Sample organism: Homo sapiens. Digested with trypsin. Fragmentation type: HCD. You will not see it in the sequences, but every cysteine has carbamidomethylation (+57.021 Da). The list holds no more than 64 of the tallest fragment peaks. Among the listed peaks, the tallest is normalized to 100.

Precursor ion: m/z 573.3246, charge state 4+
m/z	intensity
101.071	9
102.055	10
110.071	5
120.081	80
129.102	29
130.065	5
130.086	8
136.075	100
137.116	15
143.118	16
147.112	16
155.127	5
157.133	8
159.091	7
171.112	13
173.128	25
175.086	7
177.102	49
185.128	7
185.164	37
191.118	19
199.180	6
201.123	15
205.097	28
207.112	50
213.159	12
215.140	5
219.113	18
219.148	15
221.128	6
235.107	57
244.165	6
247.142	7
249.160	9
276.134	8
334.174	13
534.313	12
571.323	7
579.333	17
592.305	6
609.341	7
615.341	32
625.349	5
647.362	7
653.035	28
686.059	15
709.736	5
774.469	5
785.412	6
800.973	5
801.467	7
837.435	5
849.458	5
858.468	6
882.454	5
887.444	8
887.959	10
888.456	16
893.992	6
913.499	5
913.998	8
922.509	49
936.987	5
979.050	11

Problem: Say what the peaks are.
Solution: immonium E 102.055, y1-H2O 129.102, y1-NH3 130.086, immonium Y 136.075, int AV-CO 143.118, y1 147.112, int AV 171.112, int LS-CO 173.128, int VI-CO 185.164, int LS 201.123, a2 207.112, int VI 213.159, b2 235.107, b3 334.174, y13³⁺ 534.313, y16³⁺ 615.341, y17³⁺ 653.035, y18³⁺ 686.059, y19³⁺ 709.736, y6 774.469, b8-H2O 785.412, y13²⁺ 800.973, y13²⁺ M+1 801.467, y14²⁺ 858.468, y15²⁺ 893.992, y16-H2O²⁺ 913.499, y16-NH3²⁺ 913.998, y16²⁺ 922.509, y17²⁺ 979.050

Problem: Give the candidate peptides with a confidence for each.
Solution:
  YAVIGADLRDLSELEEKLKK [99%]

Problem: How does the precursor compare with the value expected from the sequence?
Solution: m/z calculated: 573.3218. Resulting error: +4.9 ppm.

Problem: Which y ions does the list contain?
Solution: y1, y6, y13, y14, y15, y16, y17, y18 and y19.

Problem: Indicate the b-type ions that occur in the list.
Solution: b2 and b3.